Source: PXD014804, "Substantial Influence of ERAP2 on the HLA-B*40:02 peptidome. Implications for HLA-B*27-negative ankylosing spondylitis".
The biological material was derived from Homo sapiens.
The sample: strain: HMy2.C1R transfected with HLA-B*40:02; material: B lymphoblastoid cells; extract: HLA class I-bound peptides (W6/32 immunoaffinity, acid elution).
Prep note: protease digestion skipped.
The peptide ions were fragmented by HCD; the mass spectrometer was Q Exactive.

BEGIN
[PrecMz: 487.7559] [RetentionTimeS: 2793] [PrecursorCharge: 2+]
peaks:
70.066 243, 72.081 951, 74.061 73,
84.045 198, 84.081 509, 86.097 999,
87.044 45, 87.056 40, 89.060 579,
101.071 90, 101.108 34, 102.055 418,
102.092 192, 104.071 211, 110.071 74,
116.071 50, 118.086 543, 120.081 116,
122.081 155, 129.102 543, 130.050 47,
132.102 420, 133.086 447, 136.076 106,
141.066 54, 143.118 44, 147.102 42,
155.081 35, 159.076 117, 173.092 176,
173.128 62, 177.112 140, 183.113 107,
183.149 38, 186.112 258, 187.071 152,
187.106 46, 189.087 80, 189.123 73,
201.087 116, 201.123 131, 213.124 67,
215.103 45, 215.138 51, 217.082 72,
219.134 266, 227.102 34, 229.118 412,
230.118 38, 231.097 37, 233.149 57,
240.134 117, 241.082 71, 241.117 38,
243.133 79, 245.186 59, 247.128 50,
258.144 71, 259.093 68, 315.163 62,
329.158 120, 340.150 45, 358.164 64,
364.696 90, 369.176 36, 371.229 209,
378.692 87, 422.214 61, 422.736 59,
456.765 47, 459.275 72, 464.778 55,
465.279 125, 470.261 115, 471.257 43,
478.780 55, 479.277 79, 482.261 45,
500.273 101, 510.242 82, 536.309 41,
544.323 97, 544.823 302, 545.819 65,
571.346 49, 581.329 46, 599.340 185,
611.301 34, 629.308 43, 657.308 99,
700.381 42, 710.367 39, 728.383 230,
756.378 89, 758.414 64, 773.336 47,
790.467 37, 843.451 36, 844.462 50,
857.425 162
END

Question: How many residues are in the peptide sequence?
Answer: The peptide has 8 residues.

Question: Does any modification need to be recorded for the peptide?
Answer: No, nothing to report.

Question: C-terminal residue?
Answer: V (valine).

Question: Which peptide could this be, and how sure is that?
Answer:
#1 KEIEVEEV (high, 99%)

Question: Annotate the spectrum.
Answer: 72.08 -> imm(V), 84.05 -> imm(E-H2O), 84.08 -> imm(K-NH3), 86.10 -> imm(L/I), 101.11 -> a1, 102.06 -> imm(E), 118.09 -> y1, 229.12 -> y2-H2O, 240.13 -> b2-H2O, 241.12 -> b2-NH3, 247.13 -> y2, 258.14 -> b2, 358.16 -> y3-H2O, 364.70 -> b6^2, 371.23 -> b3, 482.26 -> b4-H2O, 500.27 -> b4, 571.35 -> a5, 581.33 -> b5-H2O, 599.34 -> b5, 710.37 -> b6-H2O, 728.38 -> b6, 857.43 -> b7

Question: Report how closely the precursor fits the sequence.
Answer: Error +0.5 ppm vs. calculated m/z 487.7557.

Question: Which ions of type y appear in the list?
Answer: y1 and y2.

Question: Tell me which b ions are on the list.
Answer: b2, b3, b4, b5, b6 and b7.